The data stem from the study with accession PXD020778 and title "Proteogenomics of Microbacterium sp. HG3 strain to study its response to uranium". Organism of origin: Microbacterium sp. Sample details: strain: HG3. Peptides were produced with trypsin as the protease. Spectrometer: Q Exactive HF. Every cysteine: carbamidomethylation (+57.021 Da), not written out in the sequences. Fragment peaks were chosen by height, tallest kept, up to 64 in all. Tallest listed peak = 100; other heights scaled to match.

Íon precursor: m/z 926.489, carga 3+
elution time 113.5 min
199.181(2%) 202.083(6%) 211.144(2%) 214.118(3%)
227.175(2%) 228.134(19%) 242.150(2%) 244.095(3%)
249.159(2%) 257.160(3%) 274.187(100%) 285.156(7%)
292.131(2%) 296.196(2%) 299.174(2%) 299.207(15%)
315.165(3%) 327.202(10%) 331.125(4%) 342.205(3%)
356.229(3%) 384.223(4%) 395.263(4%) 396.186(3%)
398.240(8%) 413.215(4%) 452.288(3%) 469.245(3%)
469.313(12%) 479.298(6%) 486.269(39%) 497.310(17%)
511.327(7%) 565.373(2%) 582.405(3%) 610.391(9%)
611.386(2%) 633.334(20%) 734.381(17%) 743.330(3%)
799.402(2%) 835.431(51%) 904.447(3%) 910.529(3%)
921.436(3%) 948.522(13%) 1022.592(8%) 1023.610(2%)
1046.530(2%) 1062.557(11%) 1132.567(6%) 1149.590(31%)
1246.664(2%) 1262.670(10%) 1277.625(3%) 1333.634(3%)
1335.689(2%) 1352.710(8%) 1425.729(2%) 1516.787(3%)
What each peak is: 274.187 is y2, 486.269 is y4, 633.334 is y5, 734.381 is y6, 835.431 is y7, 948.522 is y8, 1062.557 is y9, 1149.590 is y10, 1262.670 is y11, 1425.729 is y12, 228.134 is b3, 327.202 is b4, 384.223 is b5, 497.310 is b6, 610.391 is b7, 1022.592 is b12, 1352.710 is b15, 257.160 is y2-NH3, 469.245 is y4-NH3, 1132.567 is y10-NH3, 479.298 is b6-H2O, 1335.689 is b15-NH3, 299.207 is a4, 356.229 is a5, 469.313 is a6, 199.181 is internal-II-CO, 202.083 is internal-SN, 214.118 is internal-GVG, 227.175 is internal-II, 242.150 is internal-IGA, 244.095 is internal-DQ, 285.156 is internal-GNI, 292.131 is internal-QY, 299.174 is internal-IGAG, 315.165 is internal-NIS, 331.125 is internal-SDQ
Sequence: AVGVGIIGAGNISDQYLSNLTTFPDVR (secure)
Modifications: none
Formula: C123H197N33O40
Theoretical neutral mass: 2776.4396 Da
Share of listed intensity explained: 86%
Cleavages seen: 16 of 26
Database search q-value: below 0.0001
Neutral mass: 2776.445 Da
Stretches of unproven order: A1-G3, G8-I12, S13-Q15, P24-D25, V26-R27